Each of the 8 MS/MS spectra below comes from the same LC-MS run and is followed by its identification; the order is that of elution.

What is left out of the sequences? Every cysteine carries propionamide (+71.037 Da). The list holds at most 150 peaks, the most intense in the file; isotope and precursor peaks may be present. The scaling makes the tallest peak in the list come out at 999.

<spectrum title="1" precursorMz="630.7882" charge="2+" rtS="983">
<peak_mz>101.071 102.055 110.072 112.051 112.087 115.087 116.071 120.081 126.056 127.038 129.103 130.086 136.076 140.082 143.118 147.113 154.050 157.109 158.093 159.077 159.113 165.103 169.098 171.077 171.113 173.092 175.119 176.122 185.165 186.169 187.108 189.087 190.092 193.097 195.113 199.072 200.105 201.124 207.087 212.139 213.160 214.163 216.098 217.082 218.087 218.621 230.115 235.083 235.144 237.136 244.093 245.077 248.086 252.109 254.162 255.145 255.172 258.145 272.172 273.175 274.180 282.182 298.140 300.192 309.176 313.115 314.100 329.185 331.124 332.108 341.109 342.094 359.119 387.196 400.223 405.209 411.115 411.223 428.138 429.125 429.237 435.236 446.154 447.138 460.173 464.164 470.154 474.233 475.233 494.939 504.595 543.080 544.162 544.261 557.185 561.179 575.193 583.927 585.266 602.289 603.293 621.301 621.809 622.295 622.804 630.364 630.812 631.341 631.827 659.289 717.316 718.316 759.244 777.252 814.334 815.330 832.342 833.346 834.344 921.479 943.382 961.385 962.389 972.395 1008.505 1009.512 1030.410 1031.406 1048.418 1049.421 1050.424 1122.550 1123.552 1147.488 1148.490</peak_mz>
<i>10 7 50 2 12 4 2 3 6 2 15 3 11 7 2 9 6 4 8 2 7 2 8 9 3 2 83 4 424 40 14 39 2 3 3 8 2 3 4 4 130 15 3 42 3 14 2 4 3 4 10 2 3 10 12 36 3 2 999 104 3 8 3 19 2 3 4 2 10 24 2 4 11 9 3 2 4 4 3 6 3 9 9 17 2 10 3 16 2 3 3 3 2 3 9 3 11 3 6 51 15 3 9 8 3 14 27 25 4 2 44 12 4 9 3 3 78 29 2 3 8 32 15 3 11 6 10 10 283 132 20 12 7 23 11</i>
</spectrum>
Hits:
1. LVSEDDQSDPR, confident
Calculated monoisotopic mass: 1259.5630 Da
Share of listed intensity explained: 87%
Precursor neutral mass: 1259.562 Da
Assigned peaks: y2 at 272.172 | a2 at 185.165 | y9 at 1048.418 | y9 isotope at 1049.421 | b2 at 213.160 | y2 isotope at 273.175 | y1 at 175.119 | y7 at 832.342 | y5 at 602.289 | y6 at 717.316 | internal SE at 217.082 | a2 isotope at 186.169 | internal SE-CO at 189.087 | y2-NH3 at 255.145 | y8 at 961.385 | y7 isotope at 833.346 | internal SED at 332.108 | y10 at 1147.488 | y9 2nd isotope at 1050.424 | b3 at 300.192 | internal SEDD at 447.138 | y4 at 474.233 | y8 isotope at 962.389 | y5 isotope at 603.293 | b2 isotope at 214.163 | internal VS at 187.108 | y2-H2O at 254.162 | y6 isotope at 718.316 | R-NH3 immonium at 112.087 | internal DDQ at 359.119 | y10 isotope at 1148.490 | y9-H2O at 1030.410 | internal DQ at 244.093 | y9-H2O isotope at 1031.406 | Q immonium at 101.071 | internal DQS at 331.124 | internal DDQS at 446.154 | y3 at 387.196 | y1-NH3 at 158.093 | b3-H2O at 282.182 | y8-H2O at 943.382 | internal SE-H2O at 199.072 | internal VS-H2O at 169.098 | E immonium at 102.055 | internal VS-CO at 159.113 | y5-NH3 at 585.266 | b4-H2O at 411.223 | y1-H2O at 157.109 | internal SED-H2O at 314.100 | y1 isotope at 176.122 | internal QS at 216.098 | b4 at 429.237 | b5 at 544.261 | y2 2nd isotope at 274.180 | y7-H2O at 814.334 | internal DQS-H2O at 313.115 | internal SE isotope at 218.087 | b6 at 659.289 | y7 2nd isotope at 834.344 | y4 isotope at 475.233 | internal ED at 245.077 | internal SE-CO isotope at 190.092
Likely co-fragmented peptide: HNSSQTAVPYR/2 at m/z 630.31, with b2 at 252.109 | y3 at 435.236 | y8 at 921.479 | y9 at 1008.505 | y10 at 1122.550

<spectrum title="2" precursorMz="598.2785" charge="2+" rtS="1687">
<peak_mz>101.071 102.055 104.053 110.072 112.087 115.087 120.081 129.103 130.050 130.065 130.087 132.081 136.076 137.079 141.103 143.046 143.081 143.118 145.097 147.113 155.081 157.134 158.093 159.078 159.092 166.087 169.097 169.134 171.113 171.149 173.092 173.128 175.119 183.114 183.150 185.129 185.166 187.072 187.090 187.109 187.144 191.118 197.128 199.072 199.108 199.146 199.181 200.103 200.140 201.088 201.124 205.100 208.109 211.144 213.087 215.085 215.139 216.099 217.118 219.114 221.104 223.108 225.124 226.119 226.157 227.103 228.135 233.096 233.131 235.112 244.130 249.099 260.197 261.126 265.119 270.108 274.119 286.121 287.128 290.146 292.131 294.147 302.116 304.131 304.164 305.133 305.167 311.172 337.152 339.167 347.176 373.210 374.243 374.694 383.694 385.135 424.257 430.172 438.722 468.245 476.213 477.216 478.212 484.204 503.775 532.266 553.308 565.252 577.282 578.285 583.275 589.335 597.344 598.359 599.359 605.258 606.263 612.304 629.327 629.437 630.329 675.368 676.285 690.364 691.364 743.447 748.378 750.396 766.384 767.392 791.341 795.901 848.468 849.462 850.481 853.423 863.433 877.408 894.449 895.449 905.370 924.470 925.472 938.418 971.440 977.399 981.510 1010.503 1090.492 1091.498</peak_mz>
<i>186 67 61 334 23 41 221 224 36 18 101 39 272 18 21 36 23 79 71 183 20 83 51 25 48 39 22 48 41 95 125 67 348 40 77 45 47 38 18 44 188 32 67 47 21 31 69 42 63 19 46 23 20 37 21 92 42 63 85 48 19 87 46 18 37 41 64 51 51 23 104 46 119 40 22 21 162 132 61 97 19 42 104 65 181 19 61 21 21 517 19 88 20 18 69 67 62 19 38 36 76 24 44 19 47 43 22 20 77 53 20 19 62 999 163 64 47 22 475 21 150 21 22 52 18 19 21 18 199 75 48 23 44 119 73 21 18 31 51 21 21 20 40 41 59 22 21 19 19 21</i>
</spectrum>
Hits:
1. DWQHPLEDR, confident
Calculated monoisotopic mass: 1194.5418 Da
Share of listed intensity explained: 25%
Precursor neutral mass: 1194.542 Da
Assigned peaks: y5 at 629.327 | y1 at 175.119 | H immonium at 110.072 | y6 at 766.384 | Q immonium at 101.071 | a2 at 274.119 | y5 isotope at 630.329 | b2 at 302.116 | y2 at 290.146 | y6 isotope at 767.392 | y6^2+ at 383.694 | E immonium at 102.055 | y1-NH3 at 158.093 | y7 at 894.449 | W immonium at 159.092 | y4 at 532.266 | y7-H2O^2+ at 438.722 | y7-NH3 at 877.408 | R-NH3 immonium at 112.087 | y5-NH3 at 612.304 | y6-H2O at 748.378 | y7 isotope at 895.449 | b3 at 430.172 | y6-H2O^2+ at 374.694

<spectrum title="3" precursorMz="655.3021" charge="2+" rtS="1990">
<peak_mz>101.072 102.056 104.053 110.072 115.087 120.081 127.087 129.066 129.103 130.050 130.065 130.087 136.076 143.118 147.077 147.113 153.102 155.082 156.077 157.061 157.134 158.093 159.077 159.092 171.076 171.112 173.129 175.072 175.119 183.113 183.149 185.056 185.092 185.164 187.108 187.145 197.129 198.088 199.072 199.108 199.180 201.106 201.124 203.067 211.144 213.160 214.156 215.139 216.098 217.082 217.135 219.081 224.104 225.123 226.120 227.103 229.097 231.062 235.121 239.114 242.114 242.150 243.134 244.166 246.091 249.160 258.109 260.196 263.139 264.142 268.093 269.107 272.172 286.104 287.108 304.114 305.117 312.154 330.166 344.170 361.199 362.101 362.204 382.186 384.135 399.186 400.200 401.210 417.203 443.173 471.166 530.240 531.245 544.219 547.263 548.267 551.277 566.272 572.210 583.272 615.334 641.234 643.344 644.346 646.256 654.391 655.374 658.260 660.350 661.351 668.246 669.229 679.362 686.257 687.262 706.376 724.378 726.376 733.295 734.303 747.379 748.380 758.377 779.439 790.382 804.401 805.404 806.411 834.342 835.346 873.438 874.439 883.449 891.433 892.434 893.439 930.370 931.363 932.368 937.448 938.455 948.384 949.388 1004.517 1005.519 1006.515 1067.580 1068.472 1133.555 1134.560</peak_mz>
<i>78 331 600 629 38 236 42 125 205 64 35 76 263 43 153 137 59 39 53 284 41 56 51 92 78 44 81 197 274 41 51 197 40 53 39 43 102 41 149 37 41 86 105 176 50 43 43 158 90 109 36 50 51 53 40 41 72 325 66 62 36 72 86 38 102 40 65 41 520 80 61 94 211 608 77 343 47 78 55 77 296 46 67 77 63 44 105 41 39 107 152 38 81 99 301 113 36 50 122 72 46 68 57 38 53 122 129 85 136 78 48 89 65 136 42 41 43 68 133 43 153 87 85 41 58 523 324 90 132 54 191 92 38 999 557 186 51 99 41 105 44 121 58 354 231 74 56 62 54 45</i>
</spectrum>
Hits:
1. GSPMFM[Oxidation]EIEPR, fairly confident
Calculated monoisotopic mass: 1308.5842 Da
Share of listed intensity explained: 13%
Precursor neutral mass: 1308.590 Da
Assigned peaks: M immonium at 104.053 | E immonium at 102.056 | y1 at 175.119 | F immonium at 120.081 | y2 at 272.172 | y7 at 937.448 | y9^2+ at 583.272 | y6-CH4SO at 726.376 | y6 at 790.382 | y5 at 643.344 | y1-NH3 at 158.093 | b3-H2O at 224.104 | y7 isotope at 938.455 | y3 at 401.210 | y5 isotope at 644.346 | b3 at 242.114 | y9-CH4SO^2+ at 551.277

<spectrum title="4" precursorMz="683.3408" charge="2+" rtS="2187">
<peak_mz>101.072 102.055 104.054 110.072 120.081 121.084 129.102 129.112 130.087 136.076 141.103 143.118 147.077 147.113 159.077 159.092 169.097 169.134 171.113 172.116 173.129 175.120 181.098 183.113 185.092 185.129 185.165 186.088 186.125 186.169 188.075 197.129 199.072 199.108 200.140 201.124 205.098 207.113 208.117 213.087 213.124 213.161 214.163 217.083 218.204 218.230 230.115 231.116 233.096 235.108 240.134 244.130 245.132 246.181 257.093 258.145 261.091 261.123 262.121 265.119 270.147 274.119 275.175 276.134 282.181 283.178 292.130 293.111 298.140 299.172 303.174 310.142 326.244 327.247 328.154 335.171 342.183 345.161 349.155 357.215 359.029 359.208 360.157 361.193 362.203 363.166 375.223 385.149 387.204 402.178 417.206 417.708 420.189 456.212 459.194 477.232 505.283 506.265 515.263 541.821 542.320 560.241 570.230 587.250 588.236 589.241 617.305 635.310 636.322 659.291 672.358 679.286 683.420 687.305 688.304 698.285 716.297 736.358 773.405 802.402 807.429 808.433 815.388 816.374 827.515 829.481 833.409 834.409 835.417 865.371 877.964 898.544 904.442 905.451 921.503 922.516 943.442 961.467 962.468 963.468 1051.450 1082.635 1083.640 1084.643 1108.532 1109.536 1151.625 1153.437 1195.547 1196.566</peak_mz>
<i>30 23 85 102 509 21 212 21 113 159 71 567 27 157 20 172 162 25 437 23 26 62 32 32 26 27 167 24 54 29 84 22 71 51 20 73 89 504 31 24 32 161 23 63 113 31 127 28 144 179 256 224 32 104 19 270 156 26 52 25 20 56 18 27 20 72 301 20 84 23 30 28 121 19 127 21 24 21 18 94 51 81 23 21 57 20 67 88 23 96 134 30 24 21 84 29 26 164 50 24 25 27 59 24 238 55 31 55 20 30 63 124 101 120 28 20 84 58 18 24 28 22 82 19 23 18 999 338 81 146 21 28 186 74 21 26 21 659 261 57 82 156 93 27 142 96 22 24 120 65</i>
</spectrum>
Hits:
1. GLSFGAPTEMEVK, confident
Calculated monoisotopic mass: 1364.6646 Da
Share of listed intensity explained: 65%
Precursor neutral mass: 1364.667 Da
Assigned peaks: y7 at 833.409 | y9 at 961.467 | a2 at 143.118 | F immonium at 120.081 | internal SF-CO at 207.113 | b2 at 171.113 | y7 isotope at 834.409 | internal SFG at 292.130 | b3 at 258.145 | y9 isotope at 962.468 | b3-H2O at 240.134 | internal PTEME at 588.236 | y1-H2O at 129.102 | y8 at 904.442 | internal SF at 235.108 | y4 at 506.265 | internal AP at 169.097 | y1 at 147.113 | internal EM at 261.091 | internal EM-CO at 233.096 | y10 at 1108.532 | y7^2+ at 417.206 | internal PTEMEV at 687.305 | y1-NH3 at 130.087 | y2 at 246.181 | y10 isotope at 1109.536 | y3-H2O at 357.215 | internal FG at 205.098 | M immonium at 104.054 | internal PTEM at 459.194 | y7-H2O at 815.388 | y7 2nd isotope at 835.417 | y8 isotope at 905.451 | internal LS at 201.124 | internal AP-CO at 141.103 | y3 at 375.223 | y6 at 736.358 | y9 2nd isotope at 963.468 | internal SFG-H2O at 274.119 | y5 at 635.310 | internal PTEME isotope at 589.241 | internal PT at 199.108 | b6-H2O at 515.263 | internal LS-H2O at 183.113 | internal PT-H2O at 181.098 | internal SF-CO isotope at 208.117 | y5-H2O at 617.305 | y7^2+ isotope at 417.708 | internal PTEMEV isotope at 688.304 | internal FGA at 276.134 | internal LS-CO at 173.129 | b2 isotope at 172.116 | b4-H2O at 387.204 | internal MEV at 360.157 | E immonium at 102.055 | F immonium isotope at 121.084 | internal APT at 270.147 | internal SFGA at 363.166 | y7-NH3 at 816.374

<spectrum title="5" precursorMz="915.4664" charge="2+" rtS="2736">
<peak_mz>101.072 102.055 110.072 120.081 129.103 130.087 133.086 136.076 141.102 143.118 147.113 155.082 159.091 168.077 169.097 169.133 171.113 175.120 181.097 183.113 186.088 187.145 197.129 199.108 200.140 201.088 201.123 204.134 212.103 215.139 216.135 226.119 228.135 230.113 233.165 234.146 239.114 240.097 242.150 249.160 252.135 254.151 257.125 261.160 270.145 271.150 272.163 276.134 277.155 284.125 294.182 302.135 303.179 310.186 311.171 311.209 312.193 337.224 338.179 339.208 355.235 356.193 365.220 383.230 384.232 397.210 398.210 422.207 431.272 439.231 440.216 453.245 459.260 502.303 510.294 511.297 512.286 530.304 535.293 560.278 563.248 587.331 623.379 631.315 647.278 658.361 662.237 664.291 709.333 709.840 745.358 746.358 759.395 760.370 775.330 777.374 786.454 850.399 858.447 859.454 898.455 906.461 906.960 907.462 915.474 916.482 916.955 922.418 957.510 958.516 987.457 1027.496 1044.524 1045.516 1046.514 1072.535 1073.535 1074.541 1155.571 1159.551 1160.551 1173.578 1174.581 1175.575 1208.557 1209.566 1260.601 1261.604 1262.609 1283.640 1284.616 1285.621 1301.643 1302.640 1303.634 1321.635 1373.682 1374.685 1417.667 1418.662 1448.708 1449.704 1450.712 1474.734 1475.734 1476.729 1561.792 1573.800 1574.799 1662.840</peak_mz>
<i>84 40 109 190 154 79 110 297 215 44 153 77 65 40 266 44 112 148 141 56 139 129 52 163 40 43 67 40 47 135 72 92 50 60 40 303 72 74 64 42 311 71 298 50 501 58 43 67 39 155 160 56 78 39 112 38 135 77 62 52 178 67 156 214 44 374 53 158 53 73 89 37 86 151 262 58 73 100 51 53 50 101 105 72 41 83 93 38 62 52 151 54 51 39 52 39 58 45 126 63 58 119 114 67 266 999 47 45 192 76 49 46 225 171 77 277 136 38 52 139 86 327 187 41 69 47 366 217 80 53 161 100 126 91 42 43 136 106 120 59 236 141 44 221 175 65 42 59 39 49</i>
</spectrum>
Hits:
1. QGAVTITDWLNAQEQR, confident
Calculated monoisotopic mass: 1828.9068 Da
Share of listed intensity explained: 25%
Precursor neutral mass: 1828.918 Da
Assigned peaks: y10 at 1260.601 | b3 at 257.125 | y8 at 1044.524 | y12 at 1474.734 | y10 isotope at 1261.604 | y12 isotope at 1475.734 | y6 at 745.358 | y1 at 175.120 | b2 at 186.088 | y9 at 1159.551 | y11 at 1373.682 | y7 at 858.447 | p-H2O^2+ at 906.461 | p-H2O^2+ isotope at 906.960 | y11 isotope at 1374.685 | b5-NH3 at 440.216 | y9 isotope at 1160.551 | a1 at 101.072 | y10 2nd isotope at 1262.609 | y2 at 303.179 | b3-NH3 at 240.097 | b5-H2O at 439.231 | y5 at 631.315 | b3-H2O at 239.114 | internal AVT-H2O at 254.151 | b4 at 356.193 | p-H2O^2+ 2nd isotope at 907.462 | W immonium at 159.091 | y12 2nd isotope at 1476.729 | y7 isotope at 859.454 | b4-H2O at 338.179 | y13 at 1573.800 | y6 isotope at 746.358 | y4 at 560.278 | internal GAV at 228.135 | y8-NH3 at 1027.496 | internal AVT at 272.163 | b2-H2O at 168.077 | E immonium at 102.055 | y13 isotope at 1574.799

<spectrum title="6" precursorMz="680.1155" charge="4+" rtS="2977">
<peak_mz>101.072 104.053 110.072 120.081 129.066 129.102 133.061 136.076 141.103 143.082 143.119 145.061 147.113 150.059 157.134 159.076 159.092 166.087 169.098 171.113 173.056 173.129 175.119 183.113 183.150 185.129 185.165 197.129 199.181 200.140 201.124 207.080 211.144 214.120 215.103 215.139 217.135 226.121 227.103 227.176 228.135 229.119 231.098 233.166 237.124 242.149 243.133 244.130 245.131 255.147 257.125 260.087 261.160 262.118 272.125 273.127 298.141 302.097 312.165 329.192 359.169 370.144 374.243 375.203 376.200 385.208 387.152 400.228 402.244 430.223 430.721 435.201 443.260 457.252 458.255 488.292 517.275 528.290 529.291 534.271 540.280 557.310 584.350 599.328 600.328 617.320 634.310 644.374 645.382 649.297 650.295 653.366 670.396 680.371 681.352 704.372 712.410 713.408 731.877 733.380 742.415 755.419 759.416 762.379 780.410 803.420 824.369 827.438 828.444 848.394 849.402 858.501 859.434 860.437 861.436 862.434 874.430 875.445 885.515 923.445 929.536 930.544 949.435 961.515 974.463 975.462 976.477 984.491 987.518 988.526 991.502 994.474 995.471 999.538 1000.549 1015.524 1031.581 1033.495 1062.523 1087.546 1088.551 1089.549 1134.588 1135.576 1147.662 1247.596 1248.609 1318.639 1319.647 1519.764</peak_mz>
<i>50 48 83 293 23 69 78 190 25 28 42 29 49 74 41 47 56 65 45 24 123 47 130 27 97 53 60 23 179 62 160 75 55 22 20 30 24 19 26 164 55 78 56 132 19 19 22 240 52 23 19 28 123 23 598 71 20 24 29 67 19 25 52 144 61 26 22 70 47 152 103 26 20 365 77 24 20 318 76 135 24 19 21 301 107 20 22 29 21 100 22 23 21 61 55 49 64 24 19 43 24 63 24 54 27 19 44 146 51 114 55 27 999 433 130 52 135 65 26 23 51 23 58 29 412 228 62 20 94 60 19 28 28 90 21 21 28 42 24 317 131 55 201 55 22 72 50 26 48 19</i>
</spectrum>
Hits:
1. LFNLSLAGQLTPHAQEAVDIAAGAGPR, fairly confident
Calculated monoisotopic mass: 2716.4297 Da
Share of listed intensity explained: 24%
Precursor neutral mass: 2716.433 Da
Assigned peaks: y5 at 457.252 | y6 at 528.290 | y7 at 599.328 | F immonium at 120.081 | y9 at 827.438 | b3 at 375.203 | a2 at 233.166 | y1 at 175.119 | b2 at 261.160 | y7 isotope at 600.328 | H immonium at 110.072 | y5 isotope at 458.255 | y6 isotope at 529.291 | y4 at 400.228 | y3 at 329.192 | y8 at 712.410 | y9 isotope at 828.444 | Q immonium at 101.072 | y3-NH3 at 312.165 | b4 at 488.292 | y8 isotope at 713.408 | b7-NH3 at 742.415 | y2-NH3 at 255.147 | y21^2+ at 1015.524 | b6-H2O at 670.396 | y15^2+ at 731.877 | internal LAG at 242.149 | internal AGP at 226.121 | internal AGQ at 257.125 | b5-H2O at 557.310

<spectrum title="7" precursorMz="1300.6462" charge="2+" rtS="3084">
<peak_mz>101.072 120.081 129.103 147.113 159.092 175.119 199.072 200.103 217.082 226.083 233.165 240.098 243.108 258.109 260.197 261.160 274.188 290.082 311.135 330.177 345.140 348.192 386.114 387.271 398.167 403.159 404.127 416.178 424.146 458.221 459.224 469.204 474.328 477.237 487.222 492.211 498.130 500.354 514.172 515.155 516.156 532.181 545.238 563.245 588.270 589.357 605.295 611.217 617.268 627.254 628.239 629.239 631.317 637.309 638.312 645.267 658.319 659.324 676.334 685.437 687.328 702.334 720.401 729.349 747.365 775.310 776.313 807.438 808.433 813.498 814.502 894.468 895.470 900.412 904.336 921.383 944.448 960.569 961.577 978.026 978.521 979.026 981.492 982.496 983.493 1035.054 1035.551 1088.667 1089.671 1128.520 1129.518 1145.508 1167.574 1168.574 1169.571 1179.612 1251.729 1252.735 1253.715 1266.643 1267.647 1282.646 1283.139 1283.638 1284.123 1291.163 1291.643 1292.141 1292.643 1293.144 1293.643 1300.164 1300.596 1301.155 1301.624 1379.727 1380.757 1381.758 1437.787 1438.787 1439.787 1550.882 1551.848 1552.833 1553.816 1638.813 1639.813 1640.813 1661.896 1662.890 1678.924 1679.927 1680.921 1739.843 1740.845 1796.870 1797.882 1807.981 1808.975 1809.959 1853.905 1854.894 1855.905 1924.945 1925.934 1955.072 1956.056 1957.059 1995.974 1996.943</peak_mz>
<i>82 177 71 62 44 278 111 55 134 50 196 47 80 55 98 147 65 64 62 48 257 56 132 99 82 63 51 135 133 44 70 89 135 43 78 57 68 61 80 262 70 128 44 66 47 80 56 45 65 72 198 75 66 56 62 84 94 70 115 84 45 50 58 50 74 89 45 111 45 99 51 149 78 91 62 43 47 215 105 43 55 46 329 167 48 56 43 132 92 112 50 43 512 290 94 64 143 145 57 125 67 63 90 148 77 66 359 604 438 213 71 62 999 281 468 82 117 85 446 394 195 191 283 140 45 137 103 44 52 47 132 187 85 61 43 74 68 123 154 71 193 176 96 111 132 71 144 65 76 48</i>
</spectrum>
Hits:
1. FISEQAAGGTSGDLVWSSSMDTILK, fairly confident
Calculated monoisotopic mass: 2599.2476 Da
Share of listed intensity explained: 41%
Precursor neutral mass: 2599.278 Da
Assigned peaks: p-H2O^2+ isotope at 1292.141 | y10 at 1167.574 | p-H2O^2+ 2nd isotope at 1292.643 | p-H2O^2+ at 1291.643 | y9 at 981.492 | y10 isotope at 1168.574 | internal SEQ at 345.140 | p-H2O^2+ 3rd isotope at 1293.144 | a2 at 233.165 | y18 at 1853.905 | F immonium at 120.081 | y18 isotope at 1854.894 | y9 isotope at 982.496 | y8 at 894.468 | b2 at 261.160 | y15 at 1638.813 | internal SEQA at 416.178 | y4 at 474.328 | y19 isotope at 1925.934 | y11 at 1266.643 | b6 at 676.334 | y19 at 1924.945 | y7 at 807.438 | y15 isotope at 1639.813 | y2 at 260.197 | y18 2nd isotope at 1855.905 | y10 2nd isotope at 1169.571 | b6-H2O at 658.319 | Q immonium at 101.072 | y12 at 1379.727 | y5 at 589.357 | y8 isotope at 895.470 | y20 at 1995.974 | y17 at 1796.870 | b7 at 747.365 | y1-H2O at 129.103 | b4-H2O at 459.224 | b6-H2O isotope at 659.324 | y17 isotope at 1797.882 | y11 isotope at 1267.647 | y1 at 147.113 | y16 at 1739.843 | y6 at 720.401 | b5 at 605.295 | b3 at 348.192 | internal AAG at 200.103 | b7-H2O at 729.349 | b3-H2O at 330.177 | y9 2nd isotope at 983.493 | b5-NH3 at 588.270 | b10-H2O at 944.448 | W immonium at 159.092 | y15 2nd isotope at 1640.813 | b4 at 477.237 | y16 isotope at 1740.845

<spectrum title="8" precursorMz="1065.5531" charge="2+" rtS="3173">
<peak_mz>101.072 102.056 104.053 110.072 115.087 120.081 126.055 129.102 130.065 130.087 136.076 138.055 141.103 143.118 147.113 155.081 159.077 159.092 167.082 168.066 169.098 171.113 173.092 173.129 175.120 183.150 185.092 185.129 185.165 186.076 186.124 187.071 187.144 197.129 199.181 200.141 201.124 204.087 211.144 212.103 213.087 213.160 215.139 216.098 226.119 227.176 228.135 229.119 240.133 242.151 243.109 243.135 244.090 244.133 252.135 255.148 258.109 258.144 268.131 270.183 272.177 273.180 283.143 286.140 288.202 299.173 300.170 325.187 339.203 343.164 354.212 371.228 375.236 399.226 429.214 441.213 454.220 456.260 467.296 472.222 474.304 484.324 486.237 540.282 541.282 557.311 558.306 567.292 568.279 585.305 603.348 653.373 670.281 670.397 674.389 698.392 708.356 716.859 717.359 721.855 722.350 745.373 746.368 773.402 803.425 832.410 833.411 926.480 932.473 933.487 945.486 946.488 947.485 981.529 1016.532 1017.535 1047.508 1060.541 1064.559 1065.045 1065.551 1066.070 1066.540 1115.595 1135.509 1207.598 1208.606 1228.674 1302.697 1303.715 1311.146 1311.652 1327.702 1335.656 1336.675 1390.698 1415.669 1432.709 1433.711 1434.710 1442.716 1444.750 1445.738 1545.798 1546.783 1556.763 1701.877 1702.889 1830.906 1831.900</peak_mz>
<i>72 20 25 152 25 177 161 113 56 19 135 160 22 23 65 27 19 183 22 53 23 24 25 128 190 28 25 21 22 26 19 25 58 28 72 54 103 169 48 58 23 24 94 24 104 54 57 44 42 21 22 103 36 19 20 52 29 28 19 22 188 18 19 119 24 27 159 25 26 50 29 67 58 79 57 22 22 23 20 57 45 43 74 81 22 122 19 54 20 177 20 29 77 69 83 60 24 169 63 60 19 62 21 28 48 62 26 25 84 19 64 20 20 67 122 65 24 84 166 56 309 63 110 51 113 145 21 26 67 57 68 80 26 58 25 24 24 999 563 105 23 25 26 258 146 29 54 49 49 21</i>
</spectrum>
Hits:
1. WLEGVLPQFQEEAEVTVR, confident
Calculated monoisotopic mass: 2129.0793 Da
Share of listed intensity explained: 56%
Precursor neutral mass: 2129.092 Da
Assigned peaks: y12 at 1432.709 | y12 isotope at 1433.711 | p^2+ at 1065.551 | y13 at 1545.798 | y1 at 175.120 | a2 at 272.177 | W immonium at 159.092 | b5 at 585.305 | F immonium at 120.081 | y12^2+ at 716.859 | b2 at 300.170 | y10 at 1207.598 | internal VT-CO at 173.129 | a5 at 557.311 | internal EGV at 286.140 | y12 2nd isotope at 1434.710 | internal PQ at 226.119 | internal VT at 201.124 | internal LE at 243.135 | internal LE-CO at 215.139 | y8 at 932.473 | y9 at 1060.541 | y6 at 674.389 | internal LEGV at 399.226 | b4 at 486.237 | Q immonium at 101.072 | a6 at 670.397 | y12^2+ isotope at 717.359 | b6 at 698.392 | y3 at 375.236 | y11 at 1335.656 | b3 at 429.214 | y15 at 1701.877 | b5-H2O at 567.292 | y15 isotope at 1702.889 | y7 at 803.425 | internal LP at 211.144 | y4 at 474.304 | internal EV at 229.119 | internal QE at 258.109 | internal LP-CO at 183.150 | y13^2+ at 773.402 | internal LPQ at 339.203 | internal EG at 187.071 | internal VL at 213.160 | y12-NH3 at 1415.669 | internal VL-CO at 185.165 | internal GVL at 270.183 | y10 isotope at 1208.606 | E immonium at 102.056 | y5 at 603.348 | internal EG-CO at 159.077 | internal EGV-H2O at 268.131 | a2 isotope at 273.180

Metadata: Digestion protease: trypsin. MS/MS acquired on Q Exactive.